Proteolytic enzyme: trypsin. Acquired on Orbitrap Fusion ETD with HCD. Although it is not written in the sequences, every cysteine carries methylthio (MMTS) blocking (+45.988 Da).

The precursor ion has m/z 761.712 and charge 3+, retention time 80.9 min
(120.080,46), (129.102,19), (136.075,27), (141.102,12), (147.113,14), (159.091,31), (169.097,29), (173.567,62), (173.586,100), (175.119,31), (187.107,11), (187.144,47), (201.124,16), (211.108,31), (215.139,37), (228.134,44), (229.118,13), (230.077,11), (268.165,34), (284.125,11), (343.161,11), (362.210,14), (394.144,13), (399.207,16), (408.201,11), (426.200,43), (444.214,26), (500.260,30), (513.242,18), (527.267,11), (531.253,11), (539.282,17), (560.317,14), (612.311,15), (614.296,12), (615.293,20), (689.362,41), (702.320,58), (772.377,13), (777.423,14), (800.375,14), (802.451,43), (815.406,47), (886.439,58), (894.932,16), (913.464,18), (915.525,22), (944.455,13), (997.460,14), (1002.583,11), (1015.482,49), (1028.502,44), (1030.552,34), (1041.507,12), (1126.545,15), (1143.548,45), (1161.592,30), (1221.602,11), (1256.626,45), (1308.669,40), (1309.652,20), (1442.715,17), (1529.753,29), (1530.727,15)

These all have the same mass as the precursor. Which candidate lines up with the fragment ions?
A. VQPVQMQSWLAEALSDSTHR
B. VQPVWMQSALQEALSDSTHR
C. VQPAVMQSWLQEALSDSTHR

Answer: C, VQPAVMQSWLQEALSDSTHR.

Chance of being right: 99%
Peaks accounted for: 886.439 = y8, 702.320 = y6, 1015.482 = y9, 815.406 = y7, 1143.548 = y10, 1256.626 = y11, 1028.502 = y18²⁺, 228.134 = b2, 268.165 = int(PAV), 211.108 = b2-NH3, 159.091 = Imm-W, 175.119 = y1, 500.260 = y4, 1529.753 = y13, 615.293 = y5, 1442.715 = y12, 894.932 = y15²⁺, 399.207 = int(PAVM), 997.460 = y9-H2O, 944.455 = y16²⁺, 614.296 = int(PAVMQS), 408.201 = y7²⁺, 527.267 = int(PAVMQ)